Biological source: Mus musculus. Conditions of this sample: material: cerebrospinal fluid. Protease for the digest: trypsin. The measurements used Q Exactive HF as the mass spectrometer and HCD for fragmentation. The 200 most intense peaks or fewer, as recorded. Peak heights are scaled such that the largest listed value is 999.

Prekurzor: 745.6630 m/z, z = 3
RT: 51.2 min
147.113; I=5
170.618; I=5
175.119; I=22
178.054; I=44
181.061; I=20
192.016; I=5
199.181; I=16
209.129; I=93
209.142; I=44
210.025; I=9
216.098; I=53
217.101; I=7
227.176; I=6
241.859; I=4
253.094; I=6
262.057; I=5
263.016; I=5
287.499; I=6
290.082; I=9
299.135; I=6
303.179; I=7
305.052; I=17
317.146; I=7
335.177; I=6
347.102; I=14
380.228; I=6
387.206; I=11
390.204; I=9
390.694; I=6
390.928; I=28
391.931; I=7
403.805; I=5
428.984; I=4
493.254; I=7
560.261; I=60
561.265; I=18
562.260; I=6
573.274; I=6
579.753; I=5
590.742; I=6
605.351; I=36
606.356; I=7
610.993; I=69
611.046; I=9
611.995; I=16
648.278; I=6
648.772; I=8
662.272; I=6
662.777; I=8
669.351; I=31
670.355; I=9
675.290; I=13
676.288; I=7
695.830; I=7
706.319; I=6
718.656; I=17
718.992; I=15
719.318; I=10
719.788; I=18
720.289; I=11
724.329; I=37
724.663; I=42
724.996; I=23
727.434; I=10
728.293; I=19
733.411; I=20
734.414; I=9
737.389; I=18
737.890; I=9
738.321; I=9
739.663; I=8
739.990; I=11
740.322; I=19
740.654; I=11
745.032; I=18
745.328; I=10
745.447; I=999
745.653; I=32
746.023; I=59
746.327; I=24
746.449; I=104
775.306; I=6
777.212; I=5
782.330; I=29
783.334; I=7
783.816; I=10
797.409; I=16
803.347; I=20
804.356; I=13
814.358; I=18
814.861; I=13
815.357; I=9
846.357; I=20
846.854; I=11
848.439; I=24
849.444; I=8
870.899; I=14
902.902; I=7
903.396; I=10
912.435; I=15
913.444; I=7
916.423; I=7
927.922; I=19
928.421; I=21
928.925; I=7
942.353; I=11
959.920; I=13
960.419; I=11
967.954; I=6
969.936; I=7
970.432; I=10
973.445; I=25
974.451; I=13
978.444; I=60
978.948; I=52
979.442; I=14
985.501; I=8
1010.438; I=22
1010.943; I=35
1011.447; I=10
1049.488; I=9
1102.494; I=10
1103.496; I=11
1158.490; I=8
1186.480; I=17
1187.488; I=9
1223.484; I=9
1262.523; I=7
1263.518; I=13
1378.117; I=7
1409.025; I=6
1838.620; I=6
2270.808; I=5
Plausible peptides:
* SQTNLTDC(+57.02)PFHDQPHLM(+15.99)R with a sodium ion in place of a proton (+21.982 Da) (unlocalised)	85%
Measured neutral mass: 2233.967 Da
Interpreted peaks: y_16-CH4SO^2 = 978.444, b_2 = 216.098, y_16-CH4SO^2 iso1 = 978.948, parent-CH4SO^3 iso1 = 724.663, parent-CH4SO^3 = 724.329, y_5-CH4SO = 605.351, y_16^2 iso1 = 1010.943, y_5 = 669.351, b_7 = 782.330, y_7-CH4SO = 848.439, parent-CH4SO^3 iso2 = 724.996, y_16^2 = 1010.438, y_1 = 175.119, y_15-CH4SO^2 iso1 = 928.421, y_6-CH4SO = 733.411, y_13^2 = 846.357, y_15-CH4SO^2 = 927.922, b_12^2 = 719.788, y_13-CH4SO^2 = 814.358, b_10 = 1186.480, y_6 = 797.409, y_7 = 912.435, y_16-CH4SO^2 iso2 = 979.442, y_14-CH4SO^2 = 870.899, y_13-CH4SO^2 iso1 = 814.861, y_15^2 = 959.920, b_12^2 iso1 = 720.289, b_8 = 942.353, y_13^2 iso1 = 846.854, y_15^2 iso1 = 960.419, y_16^2 iso2 = 1011.447, y_14^2 iso1 = 903.396, b_13^2 = 783.816, y_8 = 1049.488, b_10 iso1 = 1187.488, y_13-CH4SO^2 iso2 = 815.357, y_6-CH4SO iso1 = 734.414, y_5 iso1 = 670.355, a_10 = 1158.490, parent-H2O^3 = 739.663, y_7-CH4SO iso1 = 849.444, b_11^2 iso1 = 662.777, y_8-CH4SO = 985.501, y_5-CH4SO^2 = 303.179, b_3 = 317.146, y_14^2 = 902.902, y_5-CH4SO iso1 = 606.356, y_7 iso1 = 913.444, b_7 iso1 = 783.334, y_15-CH4SO^2 iso2 = 928.925, b_2 iso1 = 217.101, b_13-NH3^2 = 775.306, y_5^2 = 335.177, b_11^2 = 662.272, y_6-NH3^2 = 390.694, b_3-H2O = 299.135